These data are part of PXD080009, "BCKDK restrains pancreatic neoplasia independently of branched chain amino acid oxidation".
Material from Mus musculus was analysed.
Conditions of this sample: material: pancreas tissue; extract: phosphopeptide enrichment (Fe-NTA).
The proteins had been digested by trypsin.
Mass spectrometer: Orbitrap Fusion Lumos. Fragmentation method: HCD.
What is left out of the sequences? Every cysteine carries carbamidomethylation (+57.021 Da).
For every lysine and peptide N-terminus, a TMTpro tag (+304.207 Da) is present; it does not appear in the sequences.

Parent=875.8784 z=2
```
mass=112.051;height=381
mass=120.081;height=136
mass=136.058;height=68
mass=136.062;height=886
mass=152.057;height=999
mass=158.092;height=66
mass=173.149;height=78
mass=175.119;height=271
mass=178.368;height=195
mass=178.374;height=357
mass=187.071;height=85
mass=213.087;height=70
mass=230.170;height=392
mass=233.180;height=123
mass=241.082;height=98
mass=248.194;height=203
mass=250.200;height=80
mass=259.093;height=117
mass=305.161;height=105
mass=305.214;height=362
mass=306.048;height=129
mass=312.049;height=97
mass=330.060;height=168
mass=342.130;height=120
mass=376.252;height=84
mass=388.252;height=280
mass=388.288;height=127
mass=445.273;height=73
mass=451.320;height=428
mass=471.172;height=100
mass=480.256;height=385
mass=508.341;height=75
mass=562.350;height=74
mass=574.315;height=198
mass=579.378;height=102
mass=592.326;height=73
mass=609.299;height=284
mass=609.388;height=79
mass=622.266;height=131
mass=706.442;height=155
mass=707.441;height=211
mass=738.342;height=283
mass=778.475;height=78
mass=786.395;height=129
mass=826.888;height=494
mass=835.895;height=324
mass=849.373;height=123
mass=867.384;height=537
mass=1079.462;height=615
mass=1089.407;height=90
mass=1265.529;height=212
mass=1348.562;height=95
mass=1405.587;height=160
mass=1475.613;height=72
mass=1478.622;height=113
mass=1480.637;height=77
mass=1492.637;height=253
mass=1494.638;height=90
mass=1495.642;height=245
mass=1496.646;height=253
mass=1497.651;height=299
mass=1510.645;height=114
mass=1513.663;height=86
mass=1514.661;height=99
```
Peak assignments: imm. F (120.081) | y1-NH3 (158.092) | y1 (175.119) | y2-NH3 (305.161) | whole tag (305.214) | int(EPD) (342.130) | b2-H3PO4 (445.273) | int(EPDE) (471.172) | y4 (480.256) | b3-H3PO4 (574.315) | y5 (609.299) | y6 (738.342) | b5-H3PO4 (786.395) | precursor-H3PO4 2+ (826.888) | y7-H2O (849.373) | y7 (867.384) | y9 (1079.462) | y11 (1265.529)
Best candidate: T[+79.9663]GEPDEEEGTFR 99%
Modifications: phosphorylation on T1 | Mass error: +0.2 ppm | Intensity explained: 34% | Cleavages seen: 7 of 11 | Protein match: Phospholemman (Fxyd1, Q9Z239) | Position in protein: 70-81 | Species: Mus musculus | Measured neutral mass: 1749.742 Da